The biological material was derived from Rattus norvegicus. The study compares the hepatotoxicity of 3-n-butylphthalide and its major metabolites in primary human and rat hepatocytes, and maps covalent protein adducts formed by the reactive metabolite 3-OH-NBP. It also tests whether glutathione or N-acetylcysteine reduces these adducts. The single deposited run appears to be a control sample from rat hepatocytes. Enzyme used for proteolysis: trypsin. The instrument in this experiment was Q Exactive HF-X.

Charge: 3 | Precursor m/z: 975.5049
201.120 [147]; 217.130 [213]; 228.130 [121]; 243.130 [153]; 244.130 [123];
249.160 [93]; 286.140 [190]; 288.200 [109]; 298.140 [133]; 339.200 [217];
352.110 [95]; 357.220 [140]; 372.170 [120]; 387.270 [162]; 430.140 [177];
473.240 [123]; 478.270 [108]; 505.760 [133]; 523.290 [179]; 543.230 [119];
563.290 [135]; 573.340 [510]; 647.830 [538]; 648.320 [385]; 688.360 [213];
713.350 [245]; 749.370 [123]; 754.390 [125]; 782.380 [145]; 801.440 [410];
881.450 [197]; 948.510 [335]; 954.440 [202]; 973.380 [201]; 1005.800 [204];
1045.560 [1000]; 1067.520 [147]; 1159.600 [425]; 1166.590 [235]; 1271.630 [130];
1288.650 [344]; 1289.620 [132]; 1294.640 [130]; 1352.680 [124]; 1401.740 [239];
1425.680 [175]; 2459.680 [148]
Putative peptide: LGDPAEYAHLVQMVIENPFLNGEVIR [strong]
Modifications: none; Molecular formula: C132H206N34O39S; Monoisotopic mass: 2923.4902 Da; Backbone bonds with an ion: 9 of 25; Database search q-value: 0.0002; Source protein: 3-hydroxyacyl-CoA dehydrogenase type-2 (Hsd17b10, O70351); Residues: 227-252
Peak annotations:
286.140 → b3
288.200 → y2
298.140 → internal-PAE
372.170 → internal-YAH
387.270 → y3
573.340 → y5
647.830 → b12++
713.350 → b13++
954.440 → b9
1045.560 → y18-H2O++
1067.520 → b10
1166.590 → b11
1294.640 → b12
1425.680 → b13